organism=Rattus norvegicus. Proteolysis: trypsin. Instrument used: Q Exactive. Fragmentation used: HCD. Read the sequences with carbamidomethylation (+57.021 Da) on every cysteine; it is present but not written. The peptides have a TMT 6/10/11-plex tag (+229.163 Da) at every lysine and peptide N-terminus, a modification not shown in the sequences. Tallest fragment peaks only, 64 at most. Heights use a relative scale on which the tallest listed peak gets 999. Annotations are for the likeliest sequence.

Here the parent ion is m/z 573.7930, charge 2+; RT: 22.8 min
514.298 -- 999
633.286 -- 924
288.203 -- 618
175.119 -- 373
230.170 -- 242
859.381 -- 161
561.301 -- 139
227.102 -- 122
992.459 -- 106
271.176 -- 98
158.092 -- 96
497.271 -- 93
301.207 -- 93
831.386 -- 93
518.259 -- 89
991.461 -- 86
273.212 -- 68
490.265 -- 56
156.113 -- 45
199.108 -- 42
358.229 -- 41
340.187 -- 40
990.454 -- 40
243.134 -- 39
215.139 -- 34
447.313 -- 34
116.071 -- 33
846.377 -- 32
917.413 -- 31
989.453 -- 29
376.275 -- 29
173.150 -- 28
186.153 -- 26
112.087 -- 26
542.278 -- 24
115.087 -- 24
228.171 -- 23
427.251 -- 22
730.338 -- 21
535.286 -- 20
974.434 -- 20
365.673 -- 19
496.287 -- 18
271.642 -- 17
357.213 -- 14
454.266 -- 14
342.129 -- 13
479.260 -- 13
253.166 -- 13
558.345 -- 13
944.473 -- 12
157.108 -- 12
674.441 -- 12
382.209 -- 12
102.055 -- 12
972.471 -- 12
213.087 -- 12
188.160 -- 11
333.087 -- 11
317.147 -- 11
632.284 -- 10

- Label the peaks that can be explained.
  514.298	y4+
633.286	b4+
288.203	y2+
175.119	y1+
230.170	intact tag
859.381	b6+
227.102	PE internal
271.176	y2-NH3+
158.092	y1-NH3+
497.271	y4-NH3+
301.207	b1+
831.386	a6+
518.259	b3+
273.212	a1+
490.265	a3+
199.108	PE-CO internal
358.229	b2+
340.187	PEL internal
243.134	EL internal
215.139	EL-CO internal
846.377	y7+
112.087	imm. R-NH3
730.338	b5+
496.287	y4-H2O+
342.129	DPE internal
944.473	a7+
157.108	y1-H2O+
102.055	imm. E
972.471	b7+
213.087	DP internal
333.087	GCD internal

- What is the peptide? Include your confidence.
  1. AGCDPELR, probability 99%

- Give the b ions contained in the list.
  b1, b2, b3, b4, b5, b6 and b7.